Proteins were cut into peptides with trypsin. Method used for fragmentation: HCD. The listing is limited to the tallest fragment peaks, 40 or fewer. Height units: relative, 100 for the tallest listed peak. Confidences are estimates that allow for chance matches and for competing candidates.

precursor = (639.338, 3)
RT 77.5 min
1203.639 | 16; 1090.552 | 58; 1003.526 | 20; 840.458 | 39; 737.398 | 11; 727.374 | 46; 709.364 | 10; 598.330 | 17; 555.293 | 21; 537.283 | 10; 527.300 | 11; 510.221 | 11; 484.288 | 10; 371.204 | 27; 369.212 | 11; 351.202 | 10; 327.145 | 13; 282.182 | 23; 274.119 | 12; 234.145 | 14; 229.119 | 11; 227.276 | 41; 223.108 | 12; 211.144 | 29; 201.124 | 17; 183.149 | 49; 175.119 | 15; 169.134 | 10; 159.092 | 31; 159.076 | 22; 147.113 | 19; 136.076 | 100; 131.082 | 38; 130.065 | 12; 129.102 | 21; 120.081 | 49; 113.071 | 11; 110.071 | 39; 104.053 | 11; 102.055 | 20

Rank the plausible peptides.
ASPLASWLSYLENLHSK
Estimated confidence: very high

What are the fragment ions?
102.06 [Imm-E]; 110.07 [Imm-H]; 129.10 [y1-18]; 131.08 [a2]; 136.08 [Imm-Y]; 147.11 [y1]; 159.08 [b2]; 159.09 [Imm-W]; 183.15 [internal PL-28]; 201.12 [internal LS]; 211.14 [internal PL]; 234.15 [y2]; 274.12 [internal SW]; 282.18 [internal PLA]; 351.20 [b4-18]; 369.21 [b4]; 371.20 [y3]; 484.29 [y4]; 555.29 [internal PLASW]; 598.33 [y5]; 709.36 [y6-18]; 727.37 [y6]; 840.46 [y7]; 1003.53 [y8]; 1090.55 [y9]; 1203.64 [y10]

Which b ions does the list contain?
b2 and b4.

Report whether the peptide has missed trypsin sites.
No missed cleavages.

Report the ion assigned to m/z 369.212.
Ion: b4. m/z: 369.212. Corresponds to the first 4 residues (ASPL), charge 1+.

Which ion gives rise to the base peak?
m/z 136.076 is Imm-Y: the immonium ion of tyrosine.